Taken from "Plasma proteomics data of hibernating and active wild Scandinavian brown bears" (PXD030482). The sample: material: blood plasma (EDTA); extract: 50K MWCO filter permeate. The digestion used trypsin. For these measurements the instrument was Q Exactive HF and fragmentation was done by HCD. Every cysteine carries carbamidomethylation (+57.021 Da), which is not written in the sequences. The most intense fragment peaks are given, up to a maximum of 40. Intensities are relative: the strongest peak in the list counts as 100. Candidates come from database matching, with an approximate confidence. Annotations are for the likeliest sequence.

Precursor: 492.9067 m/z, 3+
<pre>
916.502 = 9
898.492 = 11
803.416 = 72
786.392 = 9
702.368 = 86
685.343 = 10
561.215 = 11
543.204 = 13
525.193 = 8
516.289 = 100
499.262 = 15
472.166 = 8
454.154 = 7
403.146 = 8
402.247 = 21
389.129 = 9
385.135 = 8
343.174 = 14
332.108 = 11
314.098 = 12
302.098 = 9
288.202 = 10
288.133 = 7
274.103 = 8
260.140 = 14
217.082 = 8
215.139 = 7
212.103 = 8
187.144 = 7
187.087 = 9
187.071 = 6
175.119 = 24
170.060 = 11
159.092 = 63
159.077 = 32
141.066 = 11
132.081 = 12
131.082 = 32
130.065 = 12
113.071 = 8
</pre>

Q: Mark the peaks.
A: 175.119 is y1 +R, 288.202 is y2 +L, 402.247 is y3 +N, 516.289 is y4 +N, 702.368 is y5 +W, 803.416 is y6 +T, 916.502 is y7 +L, 159.077 is b2 +AS, 561.215 is b6, 499.262 is y4-NH3, 685.343 is y5-NH3, 343.174 is y5-NH3^2, 786.392 is y6-NH3, 898.492 is y7-H2O, 141.066 is b2-H2O, 212.103 is b3-H2O, 543.204 is b6-H2O, 131.082 is a2, 187.071 is AD internal, 187.144 is TL-CO internal, 215.139 is TL internal, 217.082 is DT internal, 260.140 is TW-CO internal, 274.103 is SAD internal, 288.133 is TW internal, 302.098 is ADD internal, 314.098 is DDT-H2O internal, 332.108 is DDT internal, 389.129 is SADD internal, 403.146 is ADDT internal, 159.092 is imm W

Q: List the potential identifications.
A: ASADDTLTWNNLR
Est. probability: 99%